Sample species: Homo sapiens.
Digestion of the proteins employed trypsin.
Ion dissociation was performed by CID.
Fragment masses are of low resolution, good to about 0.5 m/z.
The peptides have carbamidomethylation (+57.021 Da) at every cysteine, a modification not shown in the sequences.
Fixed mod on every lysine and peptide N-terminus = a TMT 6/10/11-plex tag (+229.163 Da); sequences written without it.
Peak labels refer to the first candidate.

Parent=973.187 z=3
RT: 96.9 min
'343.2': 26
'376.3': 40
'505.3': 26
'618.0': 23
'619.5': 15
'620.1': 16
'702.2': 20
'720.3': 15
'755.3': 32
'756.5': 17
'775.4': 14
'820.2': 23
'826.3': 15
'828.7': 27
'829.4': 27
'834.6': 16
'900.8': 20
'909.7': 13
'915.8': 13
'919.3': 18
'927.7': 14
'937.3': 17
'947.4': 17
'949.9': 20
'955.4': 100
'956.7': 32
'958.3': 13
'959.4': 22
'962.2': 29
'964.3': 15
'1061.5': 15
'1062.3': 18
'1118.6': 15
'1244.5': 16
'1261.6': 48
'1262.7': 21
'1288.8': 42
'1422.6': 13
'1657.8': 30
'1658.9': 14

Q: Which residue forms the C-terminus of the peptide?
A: The residue is lysine (K).

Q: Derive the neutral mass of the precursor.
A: In daltons, 2916.539, from (m/z − 1.00728) × 3.

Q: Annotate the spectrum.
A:
| m/z | ion |
|---|---|
| 376.3 | y1 |
| 505.3 | y2 |
| 755.3 | y4 |
| 826.3 | y5 |
| 955.4 | y6 |
| 1118.6 | y7 |
| 828.7 | y12^2 |
| 343.2 | b1 |
| 702.2 | b4 |
| 1061.5 | b7 |
| 1261.6 | b9 |
| 900.8 | b14^2 |
| 937.3 | y6-H2O |
| 1262.7 | b9 isotope |

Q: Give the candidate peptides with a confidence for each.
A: IPFDLMDTVPAEQLYEAHLEK - very high, 99%

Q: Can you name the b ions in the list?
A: b1, b4, b7, b9 and b14.